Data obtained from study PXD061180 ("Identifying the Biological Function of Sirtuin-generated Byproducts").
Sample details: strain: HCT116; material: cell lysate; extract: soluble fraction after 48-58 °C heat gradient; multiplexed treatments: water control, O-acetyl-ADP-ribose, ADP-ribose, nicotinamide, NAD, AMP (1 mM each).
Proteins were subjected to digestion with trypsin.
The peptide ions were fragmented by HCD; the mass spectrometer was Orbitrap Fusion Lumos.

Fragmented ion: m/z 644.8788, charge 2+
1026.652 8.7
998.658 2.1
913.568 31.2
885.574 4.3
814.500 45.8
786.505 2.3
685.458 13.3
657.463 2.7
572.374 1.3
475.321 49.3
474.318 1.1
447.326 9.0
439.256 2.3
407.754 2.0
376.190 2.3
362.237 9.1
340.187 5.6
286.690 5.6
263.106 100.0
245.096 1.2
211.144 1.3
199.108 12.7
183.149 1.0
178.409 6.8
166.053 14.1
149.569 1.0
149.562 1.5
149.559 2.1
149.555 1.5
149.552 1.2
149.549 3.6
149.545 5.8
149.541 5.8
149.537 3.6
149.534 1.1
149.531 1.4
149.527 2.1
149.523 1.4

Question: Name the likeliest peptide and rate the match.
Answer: [+304.2071]-GIPIEVIPM[+15.9949], 99%

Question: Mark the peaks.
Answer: 166.053 [y1], 183.149 [int(IP-CO)], 199.108 [y2-CH4SO], 211.144 [int(IP)], 245.096 [y2-H2O], 263.106 [y2], 340.187 [int(PIE)], 362.237 [b1], 376.190 [y3], 439.256 [int(PIEV)], 447.326 [a2], 475.321 [b2], 572.374 [b3], 657.463 [a4], 685.458 [b4], 786.505 [a5], 814.500 [b5], 885.574 [a6], 913.568 [b6], 998.658 [a7], 1026.652 [b7]

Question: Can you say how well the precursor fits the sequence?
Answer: The deviation from the calculated m/z of 644.8789 is -0.2 ppm.

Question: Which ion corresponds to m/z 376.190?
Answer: The ion observed at m/z 376.190 is y3. It represents the last 3 residues (IPM), charge 1+.